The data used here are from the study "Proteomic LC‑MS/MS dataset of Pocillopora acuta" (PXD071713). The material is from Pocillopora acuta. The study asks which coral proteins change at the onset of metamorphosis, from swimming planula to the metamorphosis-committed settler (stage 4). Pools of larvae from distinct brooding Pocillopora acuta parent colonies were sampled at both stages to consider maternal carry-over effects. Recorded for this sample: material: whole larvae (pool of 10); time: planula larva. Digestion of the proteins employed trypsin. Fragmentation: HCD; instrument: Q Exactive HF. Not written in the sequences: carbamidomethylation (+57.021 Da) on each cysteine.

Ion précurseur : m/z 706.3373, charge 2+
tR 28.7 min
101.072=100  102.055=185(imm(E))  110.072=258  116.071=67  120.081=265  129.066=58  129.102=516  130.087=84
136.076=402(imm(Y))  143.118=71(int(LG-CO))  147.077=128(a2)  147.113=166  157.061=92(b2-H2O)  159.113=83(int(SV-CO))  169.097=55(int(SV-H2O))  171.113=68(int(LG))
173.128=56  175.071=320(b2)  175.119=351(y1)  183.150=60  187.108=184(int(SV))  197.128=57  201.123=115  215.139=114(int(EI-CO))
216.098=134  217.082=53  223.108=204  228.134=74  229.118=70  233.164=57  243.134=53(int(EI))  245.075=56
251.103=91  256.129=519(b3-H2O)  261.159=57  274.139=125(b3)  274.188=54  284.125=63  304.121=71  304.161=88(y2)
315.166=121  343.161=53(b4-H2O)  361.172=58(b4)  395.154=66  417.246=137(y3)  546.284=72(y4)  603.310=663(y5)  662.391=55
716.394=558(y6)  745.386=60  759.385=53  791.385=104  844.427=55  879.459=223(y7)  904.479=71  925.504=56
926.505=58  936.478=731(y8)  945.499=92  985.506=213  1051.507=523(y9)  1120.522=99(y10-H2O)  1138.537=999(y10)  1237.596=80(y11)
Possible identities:
1. SSVSDGYLGEIER (high, 99%)
Molecular formula: C59H94N16O24
Theoretical neutral mass: 1410.6627 Da
Matched intensity: 65%
Backbone bonds with an ion: 11 of 12
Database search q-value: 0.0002